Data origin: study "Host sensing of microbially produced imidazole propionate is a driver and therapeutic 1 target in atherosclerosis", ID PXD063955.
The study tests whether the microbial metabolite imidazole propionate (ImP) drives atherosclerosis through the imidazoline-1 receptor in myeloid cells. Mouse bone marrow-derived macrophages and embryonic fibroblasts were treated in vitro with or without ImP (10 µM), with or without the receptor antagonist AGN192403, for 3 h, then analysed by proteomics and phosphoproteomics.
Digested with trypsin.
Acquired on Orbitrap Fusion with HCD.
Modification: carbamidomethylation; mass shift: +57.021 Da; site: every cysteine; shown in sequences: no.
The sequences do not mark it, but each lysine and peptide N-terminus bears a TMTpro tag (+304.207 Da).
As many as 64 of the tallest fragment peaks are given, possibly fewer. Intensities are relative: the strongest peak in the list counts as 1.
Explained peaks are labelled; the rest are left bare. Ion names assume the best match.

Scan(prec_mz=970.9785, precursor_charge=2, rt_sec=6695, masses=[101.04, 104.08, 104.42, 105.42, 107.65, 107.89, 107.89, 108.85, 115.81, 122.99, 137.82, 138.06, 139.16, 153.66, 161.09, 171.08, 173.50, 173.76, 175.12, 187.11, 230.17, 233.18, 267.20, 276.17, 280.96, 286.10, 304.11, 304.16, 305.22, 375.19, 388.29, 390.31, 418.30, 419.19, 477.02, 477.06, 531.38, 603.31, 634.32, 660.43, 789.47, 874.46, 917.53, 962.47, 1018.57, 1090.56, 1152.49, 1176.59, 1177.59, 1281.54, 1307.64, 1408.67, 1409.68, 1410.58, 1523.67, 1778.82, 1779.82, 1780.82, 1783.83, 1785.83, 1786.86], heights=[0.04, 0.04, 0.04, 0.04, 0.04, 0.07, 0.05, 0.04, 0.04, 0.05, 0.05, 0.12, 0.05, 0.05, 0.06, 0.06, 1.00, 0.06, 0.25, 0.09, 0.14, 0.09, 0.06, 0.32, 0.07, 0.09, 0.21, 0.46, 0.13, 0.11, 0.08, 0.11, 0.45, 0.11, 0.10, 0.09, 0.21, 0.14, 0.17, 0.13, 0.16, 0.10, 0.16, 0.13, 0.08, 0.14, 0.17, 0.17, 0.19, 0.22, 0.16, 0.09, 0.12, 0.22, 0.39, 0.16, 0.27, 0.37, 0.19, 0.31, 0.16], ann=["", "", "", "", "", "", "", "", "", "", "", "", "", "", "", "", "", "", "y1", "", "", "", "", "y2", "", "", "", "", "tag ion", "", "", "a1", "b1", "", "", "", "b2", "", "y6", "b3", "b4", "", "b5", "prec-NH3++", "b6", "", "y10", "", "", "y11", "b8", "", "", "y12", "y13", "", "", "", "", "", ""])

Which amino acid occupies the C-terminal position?
Arginine, R.

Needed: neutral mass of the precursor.
1939.942 Da, found by subtracting 1.00728 from the m/z and multiplying the difference by 2.

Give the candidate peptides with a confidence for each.
LLEEQTCEAASETR
Probability correct: 99%

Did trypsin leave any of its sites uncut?
No site was missed.